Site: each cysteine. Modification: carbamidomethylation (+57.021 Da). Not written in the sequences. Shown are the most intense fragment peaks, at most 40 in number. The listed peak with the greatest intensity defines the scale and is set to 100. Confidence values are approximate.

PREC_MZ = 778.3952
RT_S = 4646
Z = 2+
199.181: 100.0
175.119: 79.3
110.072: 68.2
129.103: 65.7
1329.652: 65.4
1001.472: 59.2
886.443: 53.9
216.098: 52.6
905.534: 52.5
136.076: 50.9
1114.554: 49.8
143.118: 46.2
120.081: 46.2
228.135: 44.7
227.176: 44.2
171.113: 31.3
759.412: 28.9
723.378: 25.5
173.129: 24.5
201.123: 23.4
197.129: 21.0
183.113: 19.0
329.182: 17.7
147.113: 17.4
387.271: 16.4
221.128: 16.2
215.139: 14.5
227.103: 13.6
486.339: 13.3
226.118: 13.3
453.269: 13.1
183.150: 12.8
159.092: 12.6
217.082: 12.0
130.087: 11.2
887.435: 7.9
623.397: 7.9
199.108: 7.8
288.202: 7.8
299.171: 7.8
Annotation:
175.119 y1
288.202 y2
723.378 y6
886.443 y7
1001.472 y8
1114.554 y9
1329.652 y11
227.176 b2
199.181 a2
173.129 IS-CO internal
183.113 IS-H2O internal
201.123 IS internal
216.098 SQ internal
329.182 ISQ internal
120.081 immonium F
136.076 immonium Y
Putative peptide: IISQLDYSNFSIR
Confidence: fairly high, 90%
PTMs: none
Elemental formula: C70H110N18O22
Monoisotopic mass: 1554.8042 Da
Cleavages seen: 7 of 12
Protein match: acylphosphatase (ACYP2, A0ABI7VRA8)
Protein positions: 84-96
Organism: Felis catus
Observed mass: 1554.776 Da
Residues the ladder does not order: S3-Q4, S8-S11

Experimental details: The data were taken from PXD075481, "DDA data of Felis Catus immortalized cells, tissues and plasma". This one is from Felis catus. Proteins were subjected to digestion with trypsin. Tandem mass spectra were obtained on Q Exactive HF by means of HCD fragmentation.